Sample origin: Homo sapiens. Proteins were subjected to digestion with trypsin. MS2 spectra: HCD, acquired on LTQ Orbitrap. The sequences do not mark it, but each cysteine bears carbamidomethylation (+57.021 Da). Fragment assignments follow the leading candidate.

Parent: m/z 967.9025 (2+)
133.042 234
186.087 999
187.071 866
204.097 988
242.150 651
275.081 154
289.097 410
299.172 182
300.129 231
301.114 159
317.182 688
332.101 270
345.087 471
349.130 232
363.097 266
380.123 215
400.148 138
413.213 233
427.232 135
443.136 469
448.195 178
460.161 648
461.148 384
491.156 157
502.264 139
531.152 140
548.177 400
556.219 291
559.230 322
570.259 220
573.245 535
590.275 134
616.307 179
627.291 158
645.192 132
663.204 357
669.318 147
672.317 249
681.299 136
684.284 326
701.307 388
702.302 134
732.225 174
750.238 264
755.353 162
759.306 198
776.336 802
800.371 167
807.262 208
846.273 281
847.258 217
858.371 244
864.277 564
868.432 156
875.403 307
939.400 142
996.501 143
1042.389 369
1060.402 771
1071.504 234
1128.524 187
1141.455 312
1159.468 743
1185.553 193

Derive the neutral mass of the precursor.
Take the m/z, subtract 1.00728, multiply what remains by 2, and you get 1933.790 Da.

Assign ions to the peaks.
[(204.10, "y2"), (317.18, "y3"), (502.26, "y5"), (616.31, "y6"), (776.34, "y7"), (875.40, "y8"), (363.10, "b3"), (491.16, "b4"), (548.18, "b5"), (663.20, "b6"), (750.24, "b7"), (807.26, "b8"), (864.28, "b9"), (1060.40, "b11"), (1159.47, "b12"), (186.09, "y2-18"), (187.07, "y2-17"), (299.17, "y3-18"), (427.23, "y4-18"), (759.31, "y7-17"), (858.37, "y8-17"), (345.09, "b3-18"), (531.15, "b5-17"), (645.19, "b6-18"), (732.23, "b7-18"), (846.27, "b9-18"), (847.26, "b9-17"), (1042.39, "b11-18"), (1141.46, "b12-18"), (242.15, "int QL"), (275.08, "int CN"), (289.10, "int CQ"), (300.13, "int NGQ"), (301.11, "int QGD"), (332.10, "int CNG"), (413.21, "int NGQL"), (460.16, "int CNGQ"), (461.15, "int CQGD"), (627.29, "int PVVCNG"), (133.04, "imm C(cam)")]

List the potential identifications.
1) DSCQGDSGGPVVCNGQLQG	0.99

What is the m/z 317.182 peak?
That peak, m/z 317.182, is y3: the last 3 residues (LQG), charge 1+.

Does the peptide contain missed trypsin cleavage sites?
No site was missed.

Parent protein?
Serine protease 1 (PRSS1, P07477), residues 194 to 212; the same sequence is also encoded elsewhere (other genes: 2).